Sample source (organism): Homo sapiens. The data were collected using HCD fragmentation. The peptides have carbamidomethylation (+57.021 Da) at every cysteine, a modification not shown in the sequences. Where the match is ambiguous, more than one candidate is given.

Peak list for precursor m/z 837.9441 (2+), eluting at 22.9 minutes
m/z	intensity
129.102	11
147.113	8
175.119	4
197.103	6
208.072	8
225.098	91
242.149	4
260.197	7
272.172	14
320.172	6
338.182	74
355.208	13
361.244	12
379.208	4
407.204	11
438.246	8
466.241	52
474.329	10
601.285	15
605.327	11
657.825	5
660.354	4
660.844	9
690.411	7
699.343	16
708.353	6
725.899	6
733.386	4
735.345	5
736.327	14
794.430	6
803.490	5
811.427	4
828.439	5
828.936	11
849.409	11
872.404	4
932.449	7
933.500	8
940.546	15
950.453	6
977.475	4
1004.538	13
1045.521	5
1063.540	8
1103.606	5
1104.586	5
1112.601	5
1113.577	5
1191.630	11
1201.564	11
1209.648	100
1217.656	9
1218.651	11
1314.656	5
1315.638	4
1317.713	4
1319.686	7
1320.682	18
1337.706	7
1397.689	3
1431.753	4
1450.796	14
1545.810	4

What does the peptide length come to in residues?
15 residues long.

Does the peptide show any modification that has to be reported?
Nope.

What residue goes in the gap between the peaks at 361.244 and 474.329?
The spacing comes out at 113.085. That corresponds to leucine or isoleucine (L/I), residue mass 113.084.

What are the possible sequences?
SHLQPGDHLTDITLK
Estimated probability: 99%
Could also be: none in contention

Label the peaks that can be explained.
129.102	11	y1-H2O+
147.113	8	y1+
175.119	4	unknown
197.103	6	a2+
208.072	8	unknown
225.098	91	b2+
242.149	4	int. LQ
260.197	7	y2+
272.172	14	unknown
320.172	6	b3-H2O+
338.182	74	b3+
355.208	13	unknown
361.244	12	y3+
379.208	4	int. HLQ
407.204	11	unknown
438.246	8	a4+
466.241	52	b4+
474.329	10	y4+
601.285	15	b11++
605.327	11	y11++
657.825	5	b12++
660.354	4	y12-H2O++
660.844	9	y12-NH3++
690.411	7	y6+
699.343	16	b13-H2O++
708.353	6	b13++
725.899	6	y13++
733.386	4	unknown
735.345	5	b7+
736.327	14	unknown
794.430	6	y14++
803.490	5	y7+
811.427	4	unknown
828.439	5	unknown
828.936	11	precursor-H2O++
849.409	11	unknown
872.404	4	b8+
932.449	7	unknown
933.500	8	unknown
940.546	15	y8+
950.453	6	unknown
977.475	4	unknown
1004.538	13	unknown
1045.521	5	unknown
1063.540	8	unknown
1103.606	5	unknown
1104.586	5	unknown
1112.601	5	y10+
1113.577	5	unknown
1191.630	11	y11-H2O+
1201.564	11	b11+
1209.648	100	y11+
1217.656	9	unknown
1218.651	11	unknown
1314.656	5	b12+
1315.638	4	unknown
1317.713	4	unknown
1319.686	7	y12-H2O+
1320.682	18	y12-NH3+
1337.706	7	y12+
1397.689	3	b13-H2O+
1431.753	4	unknown
1450.796	14	y13+
1545.810	4	unknown

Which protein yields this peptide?
Lysine--tRNA ligase (KARS1, Q15046), residues 113 to 127.

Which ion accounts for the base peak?
The identity of the m/z 1209.648 peak is y11+: the last 11 residues (PGDHLTDITLK), charge 1+.

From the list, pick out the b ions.
b2, b3, b4, b7, b8, b11, b12 and b13.